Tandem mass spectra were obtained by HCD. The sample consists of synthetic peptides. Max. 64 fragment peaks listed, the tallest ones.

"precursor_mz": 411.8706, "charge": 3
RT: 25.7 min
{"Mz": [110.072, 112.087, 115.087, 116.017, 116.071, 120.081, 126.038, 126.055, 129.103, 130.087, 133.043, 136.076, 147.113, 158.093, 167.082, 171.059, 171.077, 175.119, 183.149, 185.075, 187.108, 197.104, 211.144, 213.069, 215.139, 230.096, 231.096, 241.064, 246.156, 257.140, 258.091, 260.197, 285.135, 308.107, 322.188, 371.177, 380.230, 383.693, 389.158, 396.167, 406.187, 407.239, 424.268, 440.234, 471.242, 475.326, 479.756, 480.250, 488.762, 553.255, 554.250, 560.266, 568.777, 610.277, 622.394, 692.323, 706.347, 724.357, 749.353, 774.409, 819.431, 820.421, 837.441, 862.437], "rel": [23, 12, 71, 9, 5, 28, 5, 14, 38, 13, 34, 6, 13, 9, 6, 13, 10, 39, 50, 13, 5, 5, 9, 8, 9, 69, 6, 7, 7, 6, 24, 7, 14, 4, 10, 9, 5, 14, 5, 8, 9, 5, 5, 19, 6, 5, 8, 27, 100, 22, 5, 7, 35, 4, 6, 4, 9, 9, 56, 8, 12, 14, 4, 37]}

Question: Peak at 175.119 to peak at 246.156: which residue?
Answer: With a residue mass of 71.037, alanine (A) matches the gap of 71.037.

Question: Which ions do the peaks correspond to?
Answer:
* 112.09 = imm. R-NH3
* 120.08 = imm. F
* 133.04 = imm. C(cam)
* 158.09 = y(1)-NH3
* 175.12 = y(1)
* 183.15 = internal PL-CO
* 211.14 = internal PL
* 230.10 = a(2)
* 246.16 = y(2)
* 258.09 = b(2)
* 308.11 = internal FC[Carbamidomethyl]
* 371.18 = internal C[Carbamidomethyl]PL
* 383.69 = y(6)^2
* 389.16 = y(3)-NH3
* 406.19 = y(3)
* 424.27 = internal PLGR
* 440.23 = y(7)^2
* 480.25 = y(8)-NH3^2
* 488.76 = y(8)^2
* 553.26 = y(4)
* 560.27 = y(9)-NH3^2
* 568.78 = y(9)^2
* 749.35 = y(6)-NH3
* 862.44 = y(7)-NH3

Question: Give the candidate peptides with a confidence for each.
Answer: PC[Carbamidomethyl]PLGRFC[Carbamidomethyl]AR
Confidence: secure

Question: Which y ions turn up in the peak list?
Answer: y1, y2, y3, y4, y6, y7, y8 and y9.

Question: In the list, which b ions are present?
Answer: b2.

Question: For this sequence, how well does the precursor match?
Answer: Referenced to the computed m/z of 411.8708, the error is -0.6 ppm.